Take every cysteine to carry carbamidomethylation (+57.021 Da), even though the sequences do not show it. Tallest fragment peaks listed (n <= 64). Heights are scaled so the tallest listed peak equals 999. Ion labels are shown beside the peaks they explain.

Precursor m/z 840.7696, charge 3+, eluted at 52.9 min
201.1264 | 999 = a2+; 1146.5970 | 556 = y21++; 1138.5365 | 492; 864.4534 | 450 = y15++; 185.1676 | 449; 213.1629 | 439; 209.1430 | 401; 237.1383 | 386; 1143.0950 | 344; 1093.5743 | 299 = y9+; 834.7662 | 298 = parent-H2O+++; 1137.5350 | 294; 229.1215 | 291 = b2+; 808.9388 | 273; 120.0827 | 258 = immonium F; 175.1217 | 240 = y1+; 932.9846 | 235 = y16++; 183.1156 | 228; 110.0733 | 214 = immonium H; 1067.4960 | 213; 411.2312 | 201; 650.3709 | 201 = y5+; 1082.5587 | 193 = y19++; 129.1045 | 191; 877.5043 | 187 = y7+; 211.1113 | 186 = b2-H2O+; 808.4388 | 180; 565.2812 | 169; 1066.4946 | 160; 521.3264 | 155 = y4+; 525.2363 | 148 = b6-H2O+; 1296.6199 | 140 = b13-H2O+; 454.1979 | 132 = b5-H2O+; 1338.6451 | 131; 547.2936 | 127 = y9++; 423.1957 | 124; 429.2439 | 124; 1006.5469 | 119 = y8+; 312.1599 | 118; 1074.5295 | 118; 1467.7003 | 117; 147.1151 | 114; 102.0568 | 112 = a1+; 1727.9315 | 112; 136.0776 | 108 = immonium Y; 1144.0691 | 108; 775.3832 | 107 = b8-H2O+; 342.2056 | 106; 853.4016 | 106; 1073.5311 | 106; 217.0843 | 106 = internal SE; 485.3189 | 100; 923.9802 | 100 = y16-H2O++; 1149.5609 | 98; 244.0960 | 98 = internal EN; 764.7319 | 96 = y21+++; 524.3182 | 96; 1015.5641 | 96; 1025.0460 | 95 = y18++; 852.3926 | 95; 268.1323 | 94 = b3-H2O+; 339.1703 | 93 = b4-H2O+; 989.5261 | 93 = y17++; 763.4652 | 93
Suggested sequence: EVGADAIHPGYGFLSENLEFAKR - confident, 99%
Error: +16.8 ppm; Intensity explained: 51%; Backbone bonds with an ion: 12 of 22; Order taken from the database: E1-V2, G3-A4, P9-L14, N17-L18, F20-K22

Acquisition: Sample conditions: material: bacterial cells; medium: meat simulation medium; time: exponential growth phase. The enzyme used for digestion was trypsin. Recorded with HCD fragmentation (instrument: Q Exactive HF-X).